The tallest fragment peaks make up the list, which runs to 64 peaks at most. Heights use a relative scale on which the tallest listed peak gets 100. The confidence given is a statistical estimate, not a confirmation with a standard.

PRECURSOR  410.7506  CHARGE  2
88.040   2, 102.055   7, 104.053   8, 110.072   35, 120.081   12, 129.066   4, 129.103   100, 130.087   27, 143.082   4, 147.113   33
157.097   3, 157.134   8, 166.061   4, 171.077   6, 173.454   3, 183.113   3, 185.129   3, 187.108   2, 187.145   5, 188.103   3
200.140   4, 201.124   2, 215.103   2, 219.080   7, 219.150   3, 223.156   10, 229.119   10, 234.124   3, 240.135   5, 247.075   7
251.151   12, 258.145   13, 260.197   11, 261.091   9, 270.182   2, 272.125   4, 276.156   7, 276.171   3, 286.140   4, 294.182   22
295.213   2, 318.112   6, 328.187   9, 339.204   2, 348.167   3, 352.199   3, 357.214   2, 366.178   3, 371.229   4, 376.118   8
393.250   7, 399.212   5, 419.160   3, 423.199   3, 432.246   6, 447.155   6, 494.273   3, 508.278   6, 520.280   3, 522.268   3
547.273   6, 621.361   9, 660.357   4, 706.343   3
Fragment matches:
88.040 → imm. D
120.081 → imm. F
129.103 → y1-H2O
130.087 → y1-NH3
147.113 → y1
183.113 → b2-NH3
200.140 → b2
276.171 → y2-H2O
294.182 → y2
295.213 → b3-H2O
328.187 → internal-LDV
357.214 → internal-KLD
393.250 → y3
508.278 → y4
621.361 → y5
Top candidate: AKLDVFK
Reliability: secure
Mods: none
Theoretical neutral mass: 819.4854 Da
Share of listed intensity explained: 46%
Backbone bonds with an ion: 5 of 6
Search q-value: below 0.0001
Species: Fusobacterium nucleatum
Measured neutral mass: 819.487 Da

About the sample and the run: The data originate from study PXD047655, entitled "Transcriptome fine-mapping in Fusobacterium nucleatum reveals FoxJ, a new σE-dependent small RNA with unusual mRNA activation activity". The sample analysed here came from Fusobacterium nucleatum subsp. nucleatum ATCC 23726. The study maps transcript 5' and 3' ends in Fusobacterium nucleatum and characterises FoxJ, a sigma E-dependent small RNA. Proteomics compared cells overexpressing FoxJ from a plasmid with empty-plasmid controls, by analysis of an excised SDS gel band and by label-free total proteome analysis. Conditions of this sample: strain: ATCC 23726; material: cells; genome: NZ_CP028109.1. Protein digestion was performed with trypsin. Instrument: Orbitrap Fusion (fragmentation by HCD).